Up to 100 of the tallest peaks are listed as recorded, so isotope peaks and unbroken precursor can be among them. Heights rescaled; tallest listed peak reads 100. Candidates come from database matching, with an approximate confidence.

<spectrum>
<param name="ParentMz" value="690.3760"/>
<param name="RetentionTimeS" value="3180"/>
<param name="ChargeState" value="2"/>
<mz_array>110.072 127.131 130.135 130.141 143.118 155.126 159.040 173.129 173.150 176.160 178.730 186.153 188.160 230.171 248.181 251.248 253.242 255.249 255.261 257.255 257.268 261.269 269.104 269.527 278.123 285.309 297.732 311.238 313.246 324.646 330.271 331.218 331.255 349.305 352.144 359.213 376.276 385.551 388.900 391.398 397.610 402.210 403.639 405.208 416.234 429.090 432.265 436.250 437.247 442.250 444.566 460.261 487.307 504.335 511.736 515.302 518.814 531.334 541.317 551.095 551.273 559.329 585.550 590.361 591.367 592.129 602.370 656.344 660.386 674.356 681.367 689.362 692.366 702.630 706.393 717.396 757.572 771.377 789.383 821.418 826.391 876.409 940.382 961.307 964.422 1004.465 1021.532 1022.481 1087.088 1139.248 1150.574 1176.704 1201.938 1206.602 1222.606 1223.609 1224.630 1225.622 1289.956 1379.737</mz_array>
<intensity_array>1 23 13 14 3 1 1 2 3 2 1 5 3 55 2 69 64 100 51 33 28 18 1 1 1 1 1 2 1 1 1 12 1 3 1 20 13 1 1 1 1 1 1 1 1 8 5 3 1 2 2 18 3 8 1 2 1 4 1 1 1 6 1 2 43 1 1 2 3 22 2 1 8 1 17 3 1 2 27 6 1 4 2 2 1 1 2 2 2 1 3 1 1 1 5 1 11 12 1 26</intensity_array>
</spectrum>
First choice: (tmt)-ETVDN(deam)SQK(tmt)
Confidence: 99%
Modifications: a TMT 6/10/11-plex tag on the N-terminus, deamidation on N5 and a TMT 6/10/11-plex tag on K8 | Formula: C52[13C]8H100N12[15N]2O22 | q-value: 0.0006 | Protein match: Tyrosine 3-monooxygenase/tryptophan 5-monooxygenase activation protein beta (A0A3Q2DUI8) | Protein positions: 140-147
Peak labels:
| m/z | ion |
|---|---|
| 127.131 | tag reporter |
| 130.135 | tag reporter |
| 130.141 | tag reporter |
| 230.171 | cleaved tag |
| 331.218 | a1 |
| 359.213 | b1 |
| 376.276 | y1 |
| 402.210 | y5-H2O++ |
| 432.265 | a2 |
| 442.250 | b2-H2O |
| 460.261 | b2 |
| 487.307 | y2-NH3 |
| 504.335 | y2 |
| 531.334 | a3 |
| 541.317 | b3-H2O |
| 559.329 | b3 |
| 591.367 | y3 |
| 656.344 | b4-H2O |
| 674.356 | b4 |
| 681.367 | p-H2O++ |
| 706.393 | y4 |
| 771.377 | b5-H2O |
| 789.383 | b5 |
| 821.418 | y5 |
| 876.409 | b6 |
| 1004.465 | b7 |
| 1021.532 | y7 |
| 1379.737 | p |

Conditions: The sample material stems from Cyprinodon variegatus. Proteins were digested with trypsin. The instrument used was LTQ Orbitrap Elite.